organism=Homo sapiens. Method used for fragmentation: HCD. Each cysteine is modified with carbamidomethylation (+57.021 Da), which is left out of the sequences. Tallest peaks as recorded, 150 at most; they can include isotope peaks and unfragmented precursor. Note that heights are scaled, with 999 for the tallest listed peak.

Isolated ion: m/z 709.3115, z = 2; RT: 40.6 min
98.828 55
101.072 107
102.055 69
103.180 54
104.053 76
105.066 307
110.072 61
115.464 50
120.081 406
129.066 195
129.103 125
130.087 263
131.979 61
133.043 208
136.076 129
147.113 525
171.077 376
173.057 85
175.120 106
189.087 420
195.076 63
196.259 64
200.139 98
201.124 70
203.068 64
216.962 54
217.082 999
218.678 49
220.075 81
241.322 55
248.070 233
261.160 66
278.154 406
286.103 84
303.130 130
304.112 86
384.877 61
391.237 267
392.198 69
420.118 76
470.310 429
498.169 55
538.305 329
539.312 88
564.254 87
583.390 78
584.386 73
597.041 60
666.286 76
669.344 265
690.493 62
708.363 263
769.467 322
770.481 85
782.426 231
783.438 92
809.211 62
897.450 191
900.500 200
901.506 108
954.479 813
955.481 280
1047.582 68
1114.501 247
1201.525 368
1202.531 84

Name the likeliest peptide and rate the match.
- TDSCGDLMFLMK (confident)

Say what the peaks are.
| m/z | ion |
|---|---|
| 104.05 | M immonium |
| 120.08 | F immonium |
| 129.10 | y1-H2O |
| 130.09 | y1-NH3 |
| 133.04 | C(cam) immonium |
| 147.11 | y1 |
| 173.06 | int GD |
| 189.09 | a2 |
| 203.07 | int DS |
| 217.08 | b2 |
| 220.08 | int SC-CO |
| 248.07 | int SC |
| 261.16 | int FL |
| 278.15 | y2 |
| 286.10 | b3-H2O |
| 304.11 | b3 |
| 391.24 | y3 |
| 392.20 | int LMF |
| 420.12 | int DSCG |
| 538.31 | y4 |
| 539.31 | y4 iso1 |
| 669.34 | y5 |
| 782.43 | y6 |
| 897.45 | y7 |
| 954.48 | y8 |
| 955.48 | y8 iso1 |
| 1114.50 | y9 |
| 1201.53 | y10 |
| 1202.53 | y10 iso1 |

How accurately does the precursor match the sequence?
The calculated value is m/z 709.3116, and the resulting error is -0.2 ppm.

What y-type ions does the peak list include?
y1, y2, y3, y4, y5, y6, y7, y8, y9 and y10.

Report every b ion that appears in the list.
b2 and b3.

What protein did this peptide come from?
Chromobox protein homolog 5 (CBX5, P45973), residues 130 to 141.